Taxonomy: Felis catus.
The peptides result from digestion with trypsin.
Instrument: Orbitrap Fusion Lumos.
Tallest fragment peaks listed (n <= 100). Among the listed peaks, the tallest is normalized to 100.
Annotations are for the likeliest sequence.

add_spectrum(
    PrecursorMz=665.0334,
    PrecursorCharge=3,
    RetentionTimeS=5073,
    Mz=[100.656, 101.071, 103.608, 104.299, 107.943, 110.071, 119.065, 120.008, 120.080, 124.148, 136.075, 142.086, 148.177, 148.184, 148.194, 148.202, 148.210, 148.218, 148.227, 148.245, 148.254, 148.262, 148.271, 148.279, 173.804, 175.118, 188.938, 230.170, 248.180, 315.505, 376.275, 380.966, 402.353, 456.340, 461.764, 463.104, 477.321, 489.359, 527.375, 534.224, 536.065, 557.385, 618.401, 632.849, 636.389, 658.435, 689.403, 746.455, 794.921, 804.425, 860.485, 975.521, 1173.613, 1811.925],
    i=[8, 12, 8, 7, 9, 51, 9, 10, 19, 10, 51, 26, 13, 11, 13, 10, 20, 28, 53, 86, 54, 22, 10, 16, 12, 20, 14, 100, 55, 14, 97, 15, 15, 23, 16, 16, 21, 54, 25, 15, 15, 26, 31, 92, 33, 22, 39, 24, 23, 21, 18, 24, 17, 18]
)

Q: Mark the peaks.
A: whole tag 230.170 | y1 376.275 | y2 489.359 | y3 618.401 | b3 557.385 | b7 975.521 | y4 746.455 | b2 456.340 | b4 658.435 | b6 860.485 | Q immonium 101.071

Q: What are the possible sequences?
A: [TMT6plex]-ILTTSDDSNAQEIK[TMT6plex]
Est. probability: 0.99

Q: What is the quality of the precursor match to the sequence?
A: Theoretical m/z 665.0333; mass error +0.1 ppm.

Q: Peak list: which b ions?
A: b2, b3, b4, b6 and b7.